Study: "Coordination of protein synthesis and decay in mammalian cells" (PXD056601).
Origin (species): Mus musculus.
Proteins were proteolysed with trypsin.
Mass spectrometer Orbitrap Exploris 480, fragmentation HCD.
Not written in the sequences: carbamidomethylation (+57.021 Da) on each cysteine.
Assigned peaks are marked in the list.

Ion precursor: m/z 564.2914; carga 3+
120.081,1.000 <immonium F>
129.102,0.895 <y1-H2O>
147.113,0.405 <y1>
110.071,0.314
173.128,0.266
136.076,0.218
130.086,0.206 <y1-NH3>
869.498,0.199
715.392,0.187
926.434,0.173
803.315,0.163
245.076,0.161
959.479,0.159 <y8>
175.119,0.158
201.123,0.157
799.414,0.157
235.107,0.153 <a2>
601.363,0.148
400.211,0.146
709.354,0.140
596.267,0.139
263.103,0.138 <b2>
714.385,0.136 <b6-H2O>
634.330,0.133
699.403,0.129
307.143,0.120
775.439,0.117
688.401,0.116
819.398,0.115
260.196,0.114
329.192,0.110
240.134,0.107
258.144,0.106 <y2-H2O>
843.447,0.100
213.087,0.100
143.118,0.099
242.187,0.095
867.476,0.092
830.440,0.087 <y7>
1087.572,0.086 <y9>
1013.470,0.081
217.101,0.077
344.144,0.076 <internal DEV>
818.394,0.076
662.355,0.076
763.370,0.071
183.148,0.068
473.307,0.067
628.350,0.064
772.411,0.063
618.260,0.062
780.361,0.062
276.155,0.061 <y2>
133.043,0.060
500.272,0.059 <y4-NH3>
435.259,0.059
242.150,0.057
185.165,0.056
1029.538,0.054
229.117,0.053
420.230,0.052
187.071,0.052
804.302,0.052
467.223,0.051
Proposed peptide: FDEVLKEANQQIEK - 99%
Modified residues: none
Chemical formula: C74H119N19O26
Theoretical neutral mass: 1689.8574 Da
Mass error: -3.0 ppm
Explained intensity: 39%
Bonds covered: 6 of 13
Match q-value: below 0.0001
Protein: Mixed lineage kinase domain-like protein (Mlkl, Q9D2Y4)
Residues: 64-77
Organism: Mus musculus
Measured neutral mass: 1689.852 Da